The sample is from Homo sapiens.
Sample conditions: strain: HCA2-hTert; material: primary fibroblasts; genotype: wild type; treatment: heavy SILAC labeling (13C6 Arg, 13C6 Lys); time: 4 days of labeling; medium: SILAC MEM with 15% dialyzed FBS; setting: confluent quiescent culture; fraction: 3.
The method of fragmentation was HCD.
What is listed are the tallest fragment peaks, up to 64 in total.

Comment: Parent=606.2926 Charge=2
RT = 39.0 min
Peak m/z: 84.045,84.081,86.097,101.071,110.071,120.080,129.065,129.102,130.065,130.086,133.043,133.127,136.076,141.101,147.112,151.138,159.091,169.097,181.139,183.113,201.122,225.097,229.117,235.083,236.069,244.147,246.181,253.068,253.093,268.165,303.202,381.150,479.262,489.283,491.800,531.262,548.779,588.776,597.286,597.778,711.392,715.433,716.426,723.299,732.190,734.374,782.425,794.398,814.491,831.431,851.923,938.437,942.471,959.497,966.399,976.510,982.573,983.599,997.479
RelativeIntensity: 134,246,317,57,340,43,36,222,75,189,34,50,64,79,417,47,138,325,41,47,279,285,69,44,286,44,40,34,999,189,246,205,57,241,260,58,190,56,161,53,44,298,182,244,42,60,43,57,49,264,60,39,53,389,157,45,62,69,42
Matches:
#1 DHQDQVWGVK - 0.99
Calculated monoisotopic mass: 1210.5731 Da | Precursor mass error: -2.0 ppm | Cleavages seen: 7 of 9 | Measured neutral mass: 1210.571 Da | Order taken from the database: D4-V6
What each peak is: 147.112 -> y1; 246.181 -> y2; 303.202 -> y3; 489.283 -> y4; 831.431 -> y7; 959.497 -> y8; 548.779 -> y9(2+); 253.093 -> b2; 381.150 -> b3; 723.299 -> b6; 966.399 -> b8; 129.102 -> y1-18; 130.086 -> y1-17; 942.471 -> y8-17; 235.083 -> b2-18; 225.097 -> a2; 597.286 -> prec-18(2+); 597.778 -> prec-17(2+); 84.045 -> Imm-Q-17; 84.081 -> Imm-K-17; 101.071 -> Imm-Q; 110.071 -> Imm-H; 159.091 -> Imm-W